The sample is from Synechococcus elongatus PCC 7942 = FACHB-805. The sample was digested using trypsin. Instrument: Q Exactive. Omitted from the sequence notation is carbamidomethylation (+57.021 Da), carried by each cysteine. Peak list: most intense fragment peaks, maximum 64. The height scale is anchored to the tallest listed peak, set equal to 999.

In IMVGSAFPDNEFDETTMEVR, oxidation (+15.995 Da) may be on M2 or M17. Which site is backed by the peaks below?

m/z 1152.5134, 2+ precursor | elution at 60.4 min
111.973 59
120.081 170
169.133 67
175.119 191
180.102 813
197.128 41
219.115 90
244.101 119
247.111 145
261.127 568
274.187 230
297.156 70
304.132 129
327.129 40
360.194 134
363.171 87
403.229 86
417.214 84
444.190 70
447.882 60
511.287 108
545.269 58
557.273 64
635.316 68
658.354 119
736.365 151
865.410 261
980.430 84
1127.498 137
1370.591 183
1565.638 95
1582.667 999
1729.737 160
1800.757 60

The evidence from b2+ at 261.127, y7+ at 865.410 and y13+ at 1582.667 fits M2 and not M17. The modification is located at M2, i.e. IM[+15.9949]VGSAFPDNEFDETTMEVR.

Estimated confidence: 99%
Peak assignments: 120.081 immonium F | 175.119 y1+ | 197.128 b2-CH4SO+ | 219.115 int M[+15.9949]V-CO | 247.111 int M[+15.9949]V | 261.127 b2+ | 274.187 y2+ | 304.132 int M[+15.9949]VG | 327.129 int PDN | 360.194 b3+ | 403.229 y3+ | 417.214 b4+ | 511.287 b6-CH4SO+ | 557.273 b6-H2O+ | 635.316 y5+ | 658.354 b7-CH4SO+ | 736.365 y6+ | 865.410 y7+ | 980.430 y8+ | 1127.498 y9+ | 1370.591 y11+ | 1565.638 y13-NH3+ | 1582.667 y13+ | 1729.737 y14+ | 1800.757 y15+